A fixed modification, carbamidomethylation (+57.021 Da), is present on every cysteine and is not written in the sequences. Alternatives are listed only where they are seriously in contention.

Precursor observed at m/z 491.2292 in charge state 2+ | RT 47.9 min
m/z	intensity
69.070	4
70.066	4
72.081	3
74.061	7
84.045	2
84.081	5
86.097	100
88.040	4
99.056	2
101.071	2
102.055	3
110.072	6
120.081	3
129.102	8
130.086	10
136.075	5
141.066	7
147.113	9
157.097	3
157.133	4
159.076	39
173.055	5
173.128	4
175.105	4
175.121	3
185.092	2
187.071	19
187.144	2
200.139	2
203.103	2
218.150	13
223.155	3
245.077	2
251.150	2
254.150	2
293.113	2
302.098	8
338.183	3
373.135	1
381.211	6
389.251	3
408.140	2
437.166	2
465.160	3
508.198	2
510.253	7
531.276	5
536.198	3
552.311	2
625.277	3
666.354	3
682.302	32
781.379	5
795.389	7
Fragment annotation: y_1+ (147.113), y_2+ (218.150), y_3+ (381.211), y_4+ (510.253), y_5+ (625.277), y_6+ (682.302), y_7+ (795.389), b_2+ (187.071), y_1-H2O+ (129.102), y_1-NH3+ (130.086), y_2-H2O+ (200.139), a_1+ (88.040), a_2+ (159.076), internal GD (173.055), internal DE (245.077), internal EY (293.113), internal GDE (302.098), internal DEY (408.140), internal GDEY (465.160), imm(E-H2O) (84.045), imm(K-NH3) (84.081), imm(L/I) (86.097), imm(E) (102.055), imm(Y) (136.075)
First choice: DAIGDEYAK
Assignment confidence: secure, 99%
Molecular formula: C42H64N10O17
Monoisotopic mass: 980.4451 Da
Precursor mass error: -1.3 ppm
Share of listed intensity explained: 75%
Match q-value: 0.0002
Precursor neutral mass: 980.444 Da

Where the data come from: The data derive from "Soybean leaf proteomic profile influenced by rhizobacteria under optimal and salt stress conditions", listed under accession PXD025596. Organism of origin: Glycine max. Sample details: material: leaf; setting: growth chamber, vermiculite; time: 28 days after planting. For digestion, trypsin was used. The peptides were measured on Q Exactive HF.